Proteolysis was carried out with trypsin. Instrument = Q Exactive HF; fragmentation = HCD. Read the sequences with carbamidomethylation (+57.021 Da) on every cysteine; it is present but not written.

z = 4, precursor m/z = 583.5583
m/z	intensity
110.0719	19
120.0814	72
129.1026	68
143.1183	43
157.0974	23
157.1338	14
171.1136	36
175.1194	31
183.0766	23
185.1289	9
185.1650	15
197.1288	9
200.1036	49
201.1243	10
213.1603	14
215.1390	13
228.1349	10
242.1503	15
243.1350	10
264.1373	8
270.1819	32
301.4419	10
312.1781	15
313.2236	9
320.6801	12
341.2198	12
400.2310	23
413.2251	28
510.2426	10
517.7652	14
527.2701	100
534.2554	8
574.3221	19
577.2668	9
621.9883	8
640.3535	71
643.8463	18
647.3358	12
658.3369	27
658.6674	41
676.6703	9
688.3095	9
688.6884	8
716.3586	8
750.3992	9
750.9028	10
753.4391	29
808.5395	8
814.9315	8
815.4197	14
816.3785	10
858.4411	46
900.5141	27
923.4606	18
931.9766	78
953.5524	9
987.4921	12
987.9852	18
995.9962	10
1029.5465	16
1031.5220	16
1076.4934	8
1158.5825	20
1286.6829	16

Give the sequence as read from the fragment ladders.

Given a precursor m/z of 583.5583 and a charge of 4+, the neutral mass equals 2330.204 Da.

y series, C-terminal residue first, counted from water plus a proton (19.018):
y1 175.1194: +156.1016 = R
y2 312.1781: +137.0587 = H
y3 413.2251: +101.0470 = T
y4 527.2701: +114.0450 = N
y5 640.3535: +113.0834 = L/I
y6 753.4391: +113.0856 = L/I
y7 900.5141: +147.0750 = F
y8 1029.5465: +129.0324 = E
y9 1158.5825: +129.0360 = E
y10 1286.6829: +128.1004 = K
Taking the last y ion from MH+ leaves 1044.53 = residues not identified by this step

b series (read from the N-terminus; start 1.007, a proton):
b 157.0974: +156.0901 = a gap that may be R, or G + V (this step gives no order)
b 270.1819: +113.0845 = L/I
b 341.2198: +71.0379 = A

Joining the ladders at b 341.2198 and y 1286.6829: 704.32 = residues not identified by this step

Combined: [gap 156.0901]LA[gap 704.32]KEEFLLNTHR. These steps give only the mass of each gap. Each L may be isoleucine.

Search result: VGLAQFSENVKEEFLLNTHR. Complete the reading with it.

The gap of 156.0901 is VG, calculated 156.090.
The gap of 704.32 is QFSENV, calculated 704.313.
Calculated mass 2330.202 Da; observed 2330.204 Da.

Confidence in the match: near certain
Peak labels: 110.0719: H immonium; 120.0814: F immonium; 129.1026: a2; 143.1183: internal GL-CO; 157.0974: b2; 157.1338: internal LA-CO; 171.1136: internal GL; 175.1194: y1; 185.1289: internal LA; 200.1036: internal AQ; 228.1349: internal LN; 242.1503: internal GLA; 264.1373: y4^2; 270.1819: b3; 312.1781: y2; 313.2236: a4; 320.6801: y5^2; 341.2198: b4; 413.2251: y3; 510.2426: y4-NH3; 527.2701: y4; 534.2554: internal KEEF; 640.3535: y5; 643.8463: y10^2; 716.3586: b13^2; 750.3992: y12^2; 750.9028: y12^2 isotope; 753.4391: y6; 814.9315: y13^2; 858.4411: y14^2; 900.5141: y7; 923.4606: y15-NH3^2; 931.9766: y15^2; 987.4921: y16-NH3^2; 987.9852: y16-NH3^2 isotope; 995.9962: y16^2; 1029.5465: y8; 1031.5220: y17^2; 1158.5825: y9; 1286.6829: y10